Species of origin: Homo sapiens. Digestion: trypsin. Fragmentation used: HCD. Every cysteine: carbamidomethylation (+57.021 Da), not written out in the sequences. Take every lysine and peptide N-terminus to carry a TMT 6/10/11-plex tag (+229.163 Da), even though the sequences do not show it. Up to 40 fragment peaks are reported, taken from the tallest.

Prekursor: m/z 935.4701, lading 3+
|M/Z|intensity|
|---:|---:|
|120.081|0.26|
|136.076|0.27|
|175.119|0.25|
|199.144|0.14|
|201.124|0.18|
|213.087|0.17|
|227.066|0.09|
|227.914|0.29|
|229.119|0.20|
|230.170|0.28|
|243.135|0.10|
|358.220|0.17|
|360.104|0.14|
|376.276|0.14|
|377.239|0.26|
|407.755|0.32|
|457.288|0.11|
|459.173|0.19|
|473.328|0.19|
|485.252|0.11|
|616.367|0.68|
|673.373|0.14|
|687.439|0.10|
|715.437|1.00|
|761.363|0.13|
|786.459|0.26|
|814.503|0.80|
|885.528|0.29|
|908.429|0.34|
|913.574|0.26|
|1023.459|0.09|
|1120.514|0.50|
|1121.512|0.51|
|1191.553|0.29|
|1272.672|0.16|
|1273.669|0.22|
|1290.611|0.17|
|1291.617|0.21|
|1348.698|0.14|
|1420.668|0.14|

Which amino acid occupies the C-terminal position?
Arginine [R].

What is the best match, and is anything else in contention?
{"FPAAVVVEDDLEVAPDFFEYFR": "confident, 99%"}

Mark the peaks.
715.437: b5 | 814.503: b6 | 616.367: b4 | 1121.512: y8 isotope | 1120.514: y8 | 908.429: y6 | 1191.553: y9 | 230.170: cleaved tag | 136.076: imm Y | 913.574: b7 | 377.239: b1 | 120.081: imm F | 175.119: y1 | 1273.669: b10 isotope | 1291.617: y10 isotope | 229.119: int(VE) | 459.173: int(VEDD) | 201.124: int(VE-CO) | 1290.611: y10 | 213.087: int(PD) | 1272.672: b10 | 199.144: int(VV) | 360.104: int(EDD) | 761.363: y5 | 485.252: y3 | 243.135: int(LE) | 687.439: a5 | 1023.459: y7